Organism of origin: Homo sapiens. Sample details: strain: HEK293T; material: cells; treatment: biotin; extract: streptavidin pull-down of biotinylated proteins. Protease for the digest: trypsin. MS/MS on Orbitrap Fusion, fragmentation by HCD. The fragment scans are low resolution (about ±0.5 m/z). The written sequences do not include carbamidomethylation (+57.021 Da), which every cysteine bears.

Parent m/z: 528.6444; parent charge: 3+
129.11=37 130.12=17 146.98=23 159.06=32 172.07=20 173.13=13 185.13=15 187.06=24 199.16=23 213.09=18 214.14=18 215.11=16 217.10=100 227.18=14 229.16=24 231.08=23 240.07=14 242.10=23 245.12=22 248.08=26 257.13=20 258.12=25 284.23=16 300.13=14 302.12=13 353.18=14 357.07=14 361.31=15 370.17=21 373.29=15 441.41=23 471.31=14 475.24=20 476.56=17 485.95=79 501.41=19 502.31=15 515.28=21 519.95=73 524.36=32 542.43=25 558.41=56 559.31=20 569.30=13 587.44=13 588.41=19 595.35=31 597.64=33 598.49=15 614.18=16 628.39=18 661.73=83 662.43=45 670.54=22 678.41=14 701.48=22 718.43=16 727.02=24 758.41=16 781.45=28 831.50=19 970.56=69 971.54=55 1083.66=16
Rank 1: MLQQLPDSIGLLKK
Conf.: firm
Other possibilities: none
Elemental formula: C71H126N18O20S
Precursor error: -0.2 ppm
Intensity explained: 38%
Backbone bonds with an ion: 8 of 13
From protein: Leucine-rich repeat-containing protein 7 (LRRC7, Q96NW7)
Protein's organism: Homo sapiens
Observed mass: 1582.911 Da
Peak identities: 146.98 y1, 501.41 y4, 558.41 y5, 758.41 y7, 970.56 y9, 485.95 y9 2+, 670.54 y12 2+, 727.02 y13 2+, 245.12 b2, 373.29 b3, 614.18 b5, 129.11 y1-H2O, 257.13 y2-H2O, 258.12 y2-NH3, 370.17 y3-H2O, 227.18 b2-H2O, 217.10 a2, 542.43 y10 2+ or b10 2+, 1083.66 y10 or b10, 559.31 y5 iso1